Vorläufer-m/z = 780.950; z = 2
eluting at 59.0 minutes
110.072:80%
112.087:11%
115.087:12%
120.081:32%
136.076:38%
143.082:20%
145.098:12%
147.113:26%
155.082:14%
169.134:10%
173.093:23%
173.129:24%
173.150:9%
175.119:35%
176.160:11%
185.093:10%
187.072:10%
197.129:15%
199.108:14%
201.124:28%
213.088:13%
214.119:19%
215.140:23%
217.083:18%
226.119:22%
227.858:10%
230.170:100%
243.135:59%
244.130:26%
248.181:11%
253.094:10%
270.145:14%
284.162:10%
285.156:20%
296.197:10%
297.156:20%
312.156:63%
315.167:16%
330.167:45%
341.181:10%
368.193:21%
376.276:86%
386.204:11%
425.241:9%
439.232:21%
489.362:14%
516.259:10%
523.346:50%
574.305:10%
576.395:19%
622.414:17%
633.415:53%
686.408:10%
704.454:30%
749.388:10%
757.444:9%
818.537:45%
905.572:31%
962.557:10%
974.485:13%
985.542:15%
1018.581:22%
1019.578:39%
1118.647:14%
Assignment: TAAAAAAQSPVVFK[TMT6plex]
ID confidence: very strong, 99%
Formula: C68[13C]4H118N17[15N]O20 | Theoretical neutral mass: 1559.8874 Da | Matched intensity: 42% | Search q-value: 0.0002 | From protein: Sulfide:quinone oxidoreductase, mitochondrial (Sqor, Q9VZF6) | Residues: 348-361
Peak identities: 120.081 -> immonium F | 145.098 -> a2 | 155.082 -> b2-H2O | 173.093 -> b2 | 214.119 -> int AAA | 226.119 -> b3-H2O | 230.170 -> whole tag | 244.130 -> b3 | 284.162 -> int SPV | 285.156 -> int AAAA | 296.197 -> int PVV | 297.156 -> b4-H2O | 315.167 -> b4 | 368.193 -> b5-H2O | 376.276 -> y1 | 386.204 -> b5 | 439.232 -> b6-H2O | 523.346 -> y2 | 622.414 -> y3 | 704.454 -> y4-NH3 | 818.537 -> y5 | 905.572 -> y6

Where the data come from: Sample species: Drosophila melanogaster. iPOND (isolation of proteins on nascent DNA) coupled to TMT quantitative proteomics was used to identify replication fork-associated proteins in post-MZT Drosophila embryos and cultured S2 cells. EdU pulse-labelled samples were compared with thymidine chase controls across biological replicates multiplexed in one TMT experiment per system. The sample: extract: iPOND streptavidin pull-down of EdU-labelled nascent chromatin; multiplexed conditions: EdU pulse and thymidine chase replicates. Protease for the digest: trypsin. Fragmentation method: HCD.